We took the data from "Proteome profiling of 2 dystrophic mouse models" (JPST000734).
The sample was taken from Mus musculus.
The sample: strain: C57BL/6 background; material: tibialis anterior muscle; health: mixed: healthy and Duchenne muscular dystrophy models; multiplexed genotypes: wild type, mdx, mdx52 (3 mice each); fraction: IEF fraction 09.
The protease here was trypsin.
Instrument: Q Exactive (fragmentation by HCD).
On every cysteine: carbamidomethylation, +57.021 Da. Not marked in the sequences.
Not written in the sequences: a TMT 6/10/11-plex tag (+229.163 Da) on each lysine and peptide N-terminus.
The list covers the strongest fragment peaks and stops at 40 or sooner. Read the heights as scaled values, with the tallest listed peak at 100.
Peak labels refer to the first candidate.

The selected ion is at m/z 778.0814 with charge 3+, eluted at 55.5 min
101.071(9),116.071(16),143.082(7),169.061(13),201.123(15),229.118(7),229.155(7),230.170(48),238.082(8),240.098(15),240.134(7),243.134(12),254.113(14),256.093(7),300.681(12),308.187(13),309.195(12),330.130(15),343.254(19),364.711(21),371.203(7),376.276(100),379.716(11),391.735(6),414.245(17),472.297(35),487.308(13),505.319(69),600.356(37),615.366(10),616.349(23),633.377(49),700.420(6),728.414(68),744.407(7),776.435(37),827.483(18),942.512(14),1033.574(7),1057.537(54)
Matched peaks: 376.276 is y1 +K | 505.319 is y2 +E | 633.377 is y3 +Q | 776.435 is y4 +E[Methyl] | 1033.574 is y7 +GSL | 343.254 is b1 +L | 472.297 is b2 +E | 600.356 is b3 +Q | 728.414 is b4 +Q | 827.483 is b5 +V | 942.512 is b6 +D | 1057.537 is b7 +D | 487.308 is y2-H2O | 615.366 is y3-H2O | 616.349 is y3-NH3 | 308.187 is y3-H2O^2+ | 379.716 is y4-H2O^2+ | 700.420 is a4 | 201.123 is SL internal | 229.118 is DL internal | 243.134 is LE internal | 330.130 is VDD internal | 101.071 is imm Q | 230.170 is cleaved tag
Possible peptides:
1) LEQQVDDLEGSLE[Methyl]QEK, fairly confident
Modified residues: methylation on E13
Elemental formula: C94[13C]8H168N22[15N]2O37
Theoretical neutral mass: 2331.2211 Da
Intensity explained: 80%
Bond coverage: 12 of 15
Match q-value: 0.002
Measured neutral mass: 2331.222 Da
Residues whose order the peaks leave open: L8-E9, G10-L12